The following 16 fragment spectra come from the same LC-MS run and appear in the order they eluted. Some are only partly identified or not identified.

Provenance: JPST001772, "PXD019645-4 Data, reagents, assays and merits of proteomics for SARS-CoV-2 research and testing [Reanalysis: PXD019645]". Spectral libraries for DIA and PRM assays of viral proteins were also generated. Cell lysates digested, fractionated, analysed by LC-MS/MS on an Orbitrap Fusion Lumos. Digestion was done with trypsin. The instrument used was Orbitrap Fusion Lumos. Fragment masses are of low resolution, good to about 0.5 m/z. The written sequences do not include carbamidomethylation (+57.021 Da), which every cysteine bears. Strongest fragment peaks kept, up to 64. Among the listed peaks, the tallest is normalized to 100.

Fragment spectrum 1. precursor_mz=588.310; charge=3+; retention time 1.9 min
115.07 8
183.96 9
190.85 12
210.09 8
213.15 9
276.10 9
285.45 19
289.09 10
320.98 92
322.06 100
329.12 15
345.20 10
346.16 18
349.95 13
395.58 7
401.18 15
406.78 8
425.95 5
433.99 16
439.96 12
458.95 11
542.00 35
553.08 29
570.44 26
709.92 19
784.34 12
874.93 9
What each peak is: no ion series assigned
Sequence: unassigned
Measured neutral mass: 1761.908 Da

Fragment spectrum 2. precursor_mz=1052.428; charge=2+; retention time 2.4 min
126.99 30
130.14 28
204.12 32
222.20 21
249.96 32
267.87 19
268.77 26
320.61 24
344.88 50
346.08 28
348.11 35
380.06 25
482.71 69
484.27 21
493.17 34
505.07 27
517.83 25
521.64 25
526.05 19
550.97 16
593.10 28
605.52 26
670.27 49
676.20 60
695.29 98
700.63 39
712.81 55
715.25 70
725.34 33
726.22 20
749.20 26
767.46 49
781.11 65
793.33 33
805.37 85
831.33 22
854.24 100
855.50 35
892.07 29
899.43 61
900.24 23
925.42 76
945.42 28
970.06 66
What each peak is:
854.24: y10+
925.42: y11+
767.46: y9+
348.11: y4+
204.12: y2+
892.07: y19-H2O++
130.14: y1-NH3+
593.10: y7+
749.20: a8+ or y9-H2O+
Sequence: ESSGNSTNCQNASSSTSGGSGK (0.90)
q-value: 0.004
Measured neutral mass: 2102.841 Da

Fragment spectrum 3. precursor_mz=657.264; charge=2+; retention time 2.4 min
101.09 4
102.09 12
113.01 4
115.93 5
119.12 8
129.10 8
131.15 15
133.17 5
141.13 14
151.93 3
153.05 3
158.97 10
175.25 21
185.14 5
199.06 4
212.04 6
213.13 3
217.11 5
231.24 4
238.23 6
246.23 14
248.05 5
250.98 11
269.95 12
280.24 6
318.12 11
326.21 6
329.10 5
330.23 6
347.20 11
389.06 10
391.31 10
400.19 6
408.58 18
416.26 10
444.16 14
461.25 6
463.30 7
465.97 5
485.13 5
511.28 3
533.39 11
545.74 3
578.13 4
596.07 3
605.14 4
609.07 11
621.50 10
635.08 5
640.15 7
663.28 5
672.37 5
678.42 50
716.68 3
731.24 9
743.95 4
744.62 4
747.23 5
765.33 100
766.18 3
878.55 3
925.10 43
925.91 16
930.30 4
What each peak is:
765.33: y7+
678.42: y6+
925.10: y8+
175.25: y1+
925.91: y8+ isotope
131.15: a2+
141.13: b2-H2O+
444.16: y4-NH3+
246.23: y2+
269.95: b3-H2O+
347.20: y3+
158.97: b2+
389.06: b4+
621.50: y5+ or y11++
463.30: y8++
330.23: y3-NH3+
461.25: y4+
329.10: y3-H2O+
747.23: y7-H2O+
766.18: y7+ isotope
Sequence: ASETCSGCNTAR (0.99)
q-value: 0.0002
Measured neutral mass: 1312.513 Da

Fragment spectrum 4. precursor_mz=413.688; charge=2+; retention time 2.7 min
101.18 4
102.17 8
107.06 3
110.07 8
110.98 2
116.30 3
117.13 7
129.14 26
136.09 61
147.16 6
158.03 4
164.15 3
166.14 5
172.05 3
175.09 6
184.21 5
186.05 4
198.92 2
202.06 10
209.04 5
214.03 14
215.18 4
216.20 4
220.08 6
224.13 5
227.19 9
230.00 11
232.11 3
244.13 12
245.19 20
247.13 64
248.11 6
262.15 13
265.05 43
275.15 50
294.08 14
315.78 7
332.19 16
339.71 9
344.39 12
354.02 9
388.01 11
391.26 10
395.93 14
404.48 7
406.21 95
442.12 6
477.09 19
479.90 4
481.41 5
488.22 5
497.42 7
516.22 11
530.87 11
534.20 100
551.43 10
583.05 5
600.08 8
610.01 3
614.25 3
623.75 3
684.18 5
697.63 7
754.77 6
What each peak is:
534.20: y6+
406.21: y4+
136.09: imm Y
275.15: b2-H2O+
265.05: a2+
245.19: y2-NH3+
477.09: y5+
332.19: b3-H2O+ or y3-NH3+
262.15: y2+
244.13: y2-H2O+
516.22: y6-H2O+
102.17: a1+
175.09: y1+
158.03: y1-NH3+
Sequence: EYGAGSSR (0.95)
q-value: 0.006
Measured neutral mass: 825.361 Da

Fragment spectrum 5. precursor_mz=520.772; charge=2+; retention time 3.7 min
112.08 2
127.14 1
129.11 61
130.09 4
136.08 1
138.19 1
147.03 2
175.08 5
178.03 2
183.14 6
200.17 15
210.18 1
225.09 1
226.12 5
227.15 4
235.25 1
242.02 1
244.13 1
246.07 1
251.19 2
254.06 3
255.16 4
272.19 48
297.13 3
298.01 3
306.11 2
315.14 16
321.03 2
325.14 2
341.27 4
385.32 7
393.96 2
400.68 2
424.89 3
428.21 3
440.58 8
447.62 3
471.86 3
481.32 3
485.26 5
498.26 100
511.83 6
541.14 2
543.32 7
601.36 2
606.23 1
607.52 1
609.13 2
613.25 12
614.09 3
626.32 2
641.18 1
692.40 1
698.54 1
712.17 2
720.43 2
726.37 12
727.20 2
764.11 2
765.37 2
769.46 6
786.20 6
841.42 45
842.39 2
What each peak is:
498.26: y4+
272.19: y2+
841.42: y7+
315.14: b3+
200.17: b2+
726.37: y6+
613.25: y5+
543.32: b5+
769.46: b7+
183.14: b2-NH3+
511.83: precursor-H2O++
175.08: y1+
485.26: y8++
255.16: y2-NH3+
297.13: b3-H2O+
481.32: y4-NH3+
614.09: y5+ isotope
428.21: b4+
842.39: y7+ isotope
727.20: y6+ isotope
Sequence: AKDLDPEPR (0.99)
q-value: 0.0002
Measured neutral mass: 1039.529 Da

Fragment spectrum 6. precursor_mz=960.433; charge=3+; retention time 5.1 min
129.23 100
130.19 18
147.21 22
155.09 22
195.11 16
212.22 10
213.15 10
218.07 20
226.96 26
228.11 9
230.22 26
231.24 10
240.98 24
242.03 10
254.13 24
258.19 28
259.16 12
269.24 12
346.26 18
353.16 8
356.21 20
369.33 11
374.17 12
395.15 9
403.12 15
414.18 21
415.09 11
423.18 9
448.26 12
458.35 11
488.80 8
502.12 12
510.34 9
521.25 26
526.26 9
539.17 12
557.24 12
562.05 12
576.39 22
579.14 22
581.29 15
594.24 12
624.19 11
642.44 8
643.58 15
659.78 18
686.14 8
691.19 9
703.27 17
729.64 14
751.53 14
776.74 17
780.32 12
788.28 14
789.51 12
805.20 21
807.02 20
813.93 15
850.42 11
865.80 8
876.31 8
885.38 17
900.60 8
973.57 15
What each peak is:
129.23: y1-H2O+
230.22: b2+
576.39: y5+
147.21: y1+
218.07: y2+
346.26: y6++
885.38: y8+
973.57: y18++
448.26: y4+
212.22: b2-H2O+
865.80: y16++
Sequence: TKTEEDETSEDANCLALSGHDKTEAK (0.90)
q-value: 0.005
Measured neutral mass: 2878.277 Da

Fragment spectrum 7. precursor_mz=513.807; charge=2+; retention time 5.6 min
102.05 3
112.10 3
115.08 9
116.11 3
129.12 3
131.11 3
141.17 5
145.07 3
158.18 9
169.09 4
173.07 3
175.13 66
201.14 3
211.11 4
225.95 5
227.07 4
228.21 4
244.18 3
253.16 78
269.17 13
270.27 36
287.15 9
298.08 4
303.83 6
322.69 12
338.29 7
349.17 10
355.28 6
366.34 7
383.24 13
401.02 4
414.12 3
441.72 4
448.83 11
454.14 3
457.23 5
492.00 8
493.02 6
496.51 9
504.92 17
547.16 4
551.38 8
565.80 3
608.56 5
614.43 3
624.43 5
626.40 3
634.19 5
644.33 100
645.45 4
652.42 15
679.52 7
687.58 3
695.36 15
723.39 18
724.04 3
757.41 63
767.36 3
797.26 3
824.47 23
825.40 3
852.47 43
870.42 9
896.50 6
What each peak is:
644.33: y6+
253.16: b2-NH3+
175.13: y1+
757.41: y7+
852.47: b8+
270.27: b2+
824.47: a8+
723.39: b7+
504.92: precursor-H2O++
652.42: b6+
383.24: b3+
322.69: y6++
287.15: y2-NH3+
158.18: y1-NH3+
551.38: b5+
366.34: b3-NH3+
355.28: a3+
896.50: y8-NH3+
457.23: y8++
624.43: a6+
645.45: y6+ isotope
626.40: y6-H2O+
Sequence: LRLPATAER (0.99)
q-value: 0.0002
Measured neutral mass: 1025.599 Da

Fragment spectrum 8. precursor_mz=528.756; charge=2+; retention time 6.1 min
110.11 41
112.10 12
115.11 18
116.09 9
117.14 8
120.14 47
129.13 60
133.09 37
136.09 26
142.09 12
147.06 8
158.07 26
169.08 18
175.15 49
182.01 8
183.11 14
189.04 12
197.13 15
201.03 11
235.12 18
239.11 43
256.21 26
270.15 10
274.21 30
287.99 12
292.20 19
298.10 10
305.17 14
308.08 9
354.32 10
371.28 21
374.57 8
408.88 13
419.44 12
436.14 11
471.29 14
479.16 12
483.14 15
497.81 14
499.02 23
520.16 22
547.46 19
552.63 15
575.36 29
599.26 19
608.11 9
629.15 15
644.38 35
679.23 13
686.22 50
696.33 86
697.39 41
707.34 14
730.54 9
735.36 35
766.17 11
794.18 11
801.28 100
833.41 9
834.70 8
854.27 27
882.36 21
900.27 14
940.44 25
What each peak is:
801.28: y6+
686.22: y5+
175.15: y1+
120.14: imm F
239.11: b2-NH3+
735.36: b6+
575.36: b5+
256.21: b2+
158.07: y1-NH3+
940.44: y7-NH3+
882.36: b7+
371.28: b3+
707.34: a6+
305.17: y2-NH3+
Sequence: VRDGFCFR (0.99)
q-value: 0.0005
Measured neutral mass: 1055.497 Da

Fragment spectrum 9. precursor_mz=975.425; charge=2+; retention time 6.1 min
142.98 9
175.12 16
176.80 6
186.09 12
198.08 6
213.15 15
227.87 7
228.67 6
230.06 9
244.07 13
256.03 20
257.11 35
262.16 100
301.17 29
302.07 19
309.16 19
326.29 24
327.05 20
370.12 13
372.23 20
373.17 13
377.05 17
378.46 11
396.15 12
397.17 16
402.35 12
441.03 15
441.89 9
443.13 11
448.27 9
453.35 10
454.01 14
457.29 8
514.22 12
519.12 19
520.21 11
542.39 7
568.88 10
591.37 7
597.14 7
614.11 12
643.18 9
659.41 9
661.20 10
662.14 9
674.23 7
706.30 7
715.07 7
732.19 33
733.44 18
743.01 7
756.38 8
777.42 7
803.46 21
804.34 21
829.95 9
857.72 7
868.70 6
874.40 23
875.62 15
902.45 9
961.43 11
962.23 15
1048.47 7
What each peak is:
262.16: y2+
732.19: y8+
301.17: b4+
874.40: y10+
803.46: y9+
372.23: b5+
519.12: y5+
377.05: y3+
175.12: y1+
244.07: b3+
443.13: b6+
961.43: y11+
661.20: y7+
448.27: y4+
902.45: b10+
756.38: b9-NH3+
Sequence: ADGGAASQDESSAAAAAAADSR (0.99)
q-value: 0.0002
Measured neutral mass: 1948.835 Da

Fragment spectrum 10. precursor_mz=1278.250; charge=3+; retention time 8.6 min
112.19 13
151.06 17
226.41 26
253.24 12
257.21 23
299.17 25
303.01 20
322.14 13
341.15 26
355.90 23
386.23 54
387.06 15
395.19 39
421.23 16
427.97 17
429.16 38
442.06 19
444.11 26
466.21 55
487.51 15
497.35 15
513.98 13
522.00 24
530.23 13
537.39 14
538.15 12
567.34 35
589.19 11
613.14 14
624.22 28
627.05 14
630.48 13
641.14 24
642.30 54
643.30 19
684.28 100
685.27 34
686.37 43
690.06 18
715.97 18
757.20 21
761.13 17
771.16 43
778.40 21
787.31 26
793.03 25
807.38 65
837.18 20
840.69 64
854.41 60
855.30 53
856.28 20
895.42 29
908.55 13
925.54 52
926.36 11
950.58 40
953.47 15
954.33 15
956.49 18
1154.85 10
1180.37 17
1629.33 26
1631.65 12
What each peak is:
854.41: y7+
386.23: y3+
642.30: y5+
624.22: y5-H2O+
341.15: b3+
778.40: a7+
757.20: y6+
427.97: y7++
953.47: b8+
387.06: y3+ isotope
322.14: b6++ or y5++
Sequence: RSPSSQYFPSNNYQQQQYYSPQAQTPDQQPNR (0.90)
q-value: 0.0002
Measured neutral mass: 3831.728 Da

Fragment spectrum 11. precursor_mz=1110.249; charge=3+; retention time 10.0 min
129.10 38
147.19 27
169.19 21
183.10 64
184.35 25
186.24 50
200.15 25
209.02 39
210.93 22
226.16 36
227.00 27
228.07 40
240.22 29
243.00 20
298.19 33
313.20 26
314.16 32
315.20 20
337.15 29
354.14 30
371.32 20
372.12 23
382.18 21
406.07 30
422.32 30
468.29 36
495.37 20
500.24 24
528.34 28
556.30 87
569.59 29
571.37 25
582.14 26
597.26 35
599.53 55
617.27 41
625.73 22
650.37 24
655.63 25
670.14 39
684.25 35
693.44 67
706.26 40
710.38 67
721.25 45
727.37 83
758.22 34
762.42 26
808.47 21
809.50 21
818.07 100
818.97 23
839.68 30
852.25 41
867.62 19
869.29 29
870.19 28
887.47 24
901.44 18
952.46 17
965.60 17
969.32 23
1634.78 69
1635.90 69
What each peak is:
818.07: y14++
556.30: y9++
727.37: b6+
1635.90: y14+ isotope
1634.78: y14+
599.53: b5+
617.27: y5+
706.26: b13++
129.10: y1-H2O+
468.29: b4-H2O+
354.14: b3-H2O+
147.19: y1+
582.14: b5-NH3+
571.37: a5+
887.47: b17-H2O++
372.12: b3+
243.00: b2+
867.62: y15++
901.44: y7+
952.46: b8+
Sequence: NKENLQPQSSGVQGQVPISPEPLQRPEMLK (0.90)
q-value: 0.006
Measured neutral mass: 3327.725 Da

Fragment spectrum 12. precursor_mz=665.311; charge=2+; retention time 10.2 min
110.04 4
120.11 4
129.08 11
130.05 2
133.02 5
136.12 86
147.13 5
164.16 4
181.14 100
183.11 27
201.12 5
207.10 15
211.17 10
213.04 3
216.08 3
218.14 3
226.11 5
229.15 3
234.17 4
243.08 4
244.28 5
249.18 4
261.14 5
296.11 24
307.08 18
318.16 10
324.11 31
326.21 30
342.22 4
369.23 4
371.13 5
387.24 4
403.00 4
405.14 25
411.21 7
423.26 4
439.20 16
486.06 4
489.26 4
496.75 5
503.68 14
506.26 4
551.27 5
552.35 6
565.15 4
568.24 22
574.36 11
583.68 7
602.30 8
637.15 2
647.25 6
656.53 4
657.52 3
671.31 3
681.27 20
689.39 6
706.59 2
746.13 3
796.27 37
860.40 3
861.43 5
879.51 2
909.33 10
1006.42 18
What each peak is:
796.27: y7+
324.11: b2+
405.14: y4+
296.11: a2+
568.24: y5+
681.27: y6+
1006.42: y9+
503.68: y9++
129.08: y1-H2O+
909.33: y8+
318.16: y3+
583.68: y10++
261.14: y2+
551.27: y5-NH3+
147.13: y1+
506.26: a4+
243.08: y2-H2O+
403.00: b3-H2O+
Sequence: YCPLDLYSGNK (0.99)
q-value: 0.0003
Measured neutral mass: 1328.607 Da

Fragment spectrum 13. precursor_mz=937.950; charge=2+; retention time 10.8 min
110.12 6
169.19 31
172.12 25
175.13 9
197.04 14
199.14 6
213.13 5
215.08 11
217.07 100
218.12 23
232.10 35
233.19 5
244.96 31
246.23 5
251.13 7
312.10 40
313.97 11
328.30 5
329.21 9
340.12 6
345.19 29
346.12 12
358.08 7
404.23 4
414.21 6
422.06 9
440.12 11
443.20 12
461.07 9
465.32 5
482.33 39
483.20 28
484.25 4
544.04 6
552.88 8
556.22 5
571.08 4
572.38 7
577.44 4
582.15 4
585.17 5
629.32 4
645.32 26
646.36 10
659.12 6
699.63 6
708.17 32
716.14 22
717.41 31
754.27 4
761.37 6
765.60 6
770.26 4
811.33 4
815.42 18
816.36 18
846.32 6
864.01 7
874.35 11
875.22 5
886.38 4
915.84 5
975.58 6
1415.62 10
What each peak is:
217.07: a2+
482.33: y4+
232.10: y2+
708.17: y12++
244.96: b2+
345.19: y3+
645.32: y5+
816.36: y14++
815.42: y7+
443.20: b4-H2O+
346.12: b3+
215.08: y2-NH3+
646.36: y5+ isotope
461.07: b4+
175.13: y1+
975.58: y8+
110.12: imm H
465.32: y4-NH3+
754.27: b7-H2O+
629.32: a6+
Sequence: MLTDPVDQCVAYHLGR (0.99)
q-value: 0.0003
Measured neutral mass: 1873.885 Da

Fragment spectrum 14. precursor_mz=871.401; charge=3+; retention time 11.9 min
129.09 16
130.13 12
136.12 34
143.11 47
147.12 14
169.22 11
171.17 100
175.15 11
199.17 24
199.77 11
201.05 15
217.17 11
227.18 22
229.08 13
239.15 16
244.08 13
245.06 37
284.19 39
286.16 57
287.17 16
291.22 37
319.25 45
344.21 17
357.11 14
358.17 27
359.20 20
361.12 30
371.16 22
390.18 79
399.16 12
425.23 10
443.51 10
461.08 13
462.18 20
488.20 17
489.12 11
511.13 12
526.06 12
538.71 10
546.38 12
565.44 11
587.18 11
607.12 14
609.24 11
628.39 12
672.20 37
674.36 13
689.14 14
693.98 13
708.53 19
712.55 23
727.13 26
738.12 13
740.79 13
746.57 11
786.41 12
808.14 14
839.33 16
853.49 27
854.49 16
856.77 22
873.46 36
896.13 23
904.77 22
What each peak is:
171.17: b2+
143.11: a2+
284.19: b3+
873.46: y7+
136.12: imm Y
129.09: y1-H2O+
689.14: y5+
147.12: y1+
740.79: y13++
425.23: y3+
Sequence: AVLIDEVCTMNDGPHSALYTM(ox)MK (0.50); alternatively AVLIDEVCTMNDGPHSALYTMM(ox)K (0.40)
Measured neutral mass: 2611.181 Da

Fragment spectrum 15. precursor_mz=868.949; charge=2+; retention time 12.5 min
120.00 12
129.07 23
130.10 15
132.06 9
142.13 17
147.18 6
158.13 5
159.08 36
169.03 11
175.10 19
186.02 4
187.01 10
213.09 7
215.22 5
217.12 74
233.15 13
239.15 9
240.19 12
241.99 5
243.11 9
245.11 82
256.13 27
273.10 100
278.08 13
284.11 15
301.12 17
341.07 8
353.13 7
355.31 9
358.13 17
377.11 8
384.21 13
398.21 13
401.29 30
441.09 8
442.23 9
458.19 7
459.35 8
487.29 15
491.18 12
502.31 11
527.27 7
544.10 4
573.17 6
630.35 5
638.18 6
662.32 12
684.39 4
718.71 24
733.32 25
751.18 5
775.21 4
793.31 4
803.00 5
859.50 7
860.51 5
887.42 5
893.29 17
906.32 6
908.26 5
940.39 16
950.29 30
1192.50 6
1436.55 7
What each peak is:
733.32: y6-H2O+
129.07: y1-H2O+
278.08: y2+
491.18: y4+
120.00: imm F
240.19: b2-H2O+
355.31: b3-H2O+
442.23: b4-H2O+
377.11: y3+
859.50: a8+
638.18: y5+
573.17: b5+
147.18: y1+
887.42: b8+
751.18: y6+
630.35: b6+
Sequence: EKDSLGQEVLFNVMK (0.90)
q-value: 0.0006
Measured neutral mass: 1735.883 Da

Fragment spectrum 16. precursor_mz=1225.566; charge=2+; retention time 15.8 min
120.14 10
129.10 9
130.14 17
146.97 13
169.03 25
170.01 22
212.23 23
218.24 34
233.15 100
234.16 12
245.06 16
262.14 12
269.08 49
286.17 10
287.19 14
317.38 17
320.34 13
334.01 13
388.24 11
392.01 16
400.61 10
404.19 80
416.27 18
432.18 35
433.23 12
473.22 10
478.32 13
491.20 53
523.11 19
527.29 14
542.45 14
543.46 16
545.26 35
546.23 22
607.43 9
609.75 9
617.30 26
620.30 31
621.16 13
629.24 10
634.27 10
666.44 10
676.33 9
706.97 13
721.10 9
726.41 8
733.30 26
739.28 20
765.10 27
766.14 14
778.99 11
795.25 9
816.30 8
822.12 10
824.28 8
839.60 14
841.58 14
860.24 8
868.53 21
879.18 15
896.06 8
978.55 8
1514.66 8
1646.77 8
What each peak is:
404.19: y4+
491.20: y5+
218.24: y2+
620.30: y6+
733.30: y7+
245.06: b2+
146.97: y1+
621.16: y6+ isotope
473.22: y5-H2O+
120.14: imm F
129.10: y1-H2O+
676.33: b6+
1514.66: y13+
Sequence: MIPNGYLM(ox)FEDENFIESSVAK (0.99)
Measured neutral mass: 2449.117 Da